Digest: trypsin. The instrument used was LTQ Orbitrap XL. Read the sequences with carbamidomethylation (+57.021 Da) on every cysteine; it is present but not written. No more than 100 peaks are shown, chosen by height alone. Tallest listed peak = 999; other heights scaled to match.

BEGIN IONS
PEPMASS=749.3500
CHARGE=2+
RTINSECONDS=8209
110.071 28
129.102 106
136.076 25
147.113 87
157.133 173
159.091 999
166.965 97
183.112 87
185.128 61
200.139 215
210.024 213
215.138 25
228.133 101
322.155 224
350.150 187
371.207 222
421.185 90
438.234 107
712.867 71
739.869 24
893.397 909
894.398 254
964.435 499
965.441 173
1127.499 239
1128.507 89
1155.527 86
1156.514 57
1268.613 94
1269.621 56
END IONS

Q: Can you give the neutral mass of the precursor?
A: 1496.685 Da [(m/z − 1.00728) × 2].

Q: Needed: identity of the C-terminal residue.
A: Lysine, written K.

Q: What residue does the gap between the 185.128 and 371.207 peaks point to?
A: A residue mass of 186.079, that of tryptophan (W), matches the observed gap of 186.079.

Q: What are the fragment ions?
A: 147.113 (y1), 438.234 (y4), 893.397 (y8), 964.435 (y9), 1127.499 (y10), 185.128 (b2), 371.207 (b3), 129.102 (y1-H2O), 200.139 (y2-H2O), 157.133 (a2), 322.155 (int. WY-CO), 350.150 (int. WY), 421.185 (int. WYA), 136.076 (immonium Y), 159.091 (immonium W), 894.398 (y8 isotope), 965.441 (y9 isotope), 1128.507 (y10 isotope)

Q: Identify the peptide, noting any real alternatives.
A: AIWYAPDQDYGAK - high, 99%

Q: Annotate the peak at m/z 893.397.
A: m/z 893.397: y8, the last 8 residues (PDQDYGAK), charge 1+.

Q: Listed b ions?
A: b2 and b3.

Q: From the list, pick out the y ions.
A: y1, y4, y8, y9 and y10.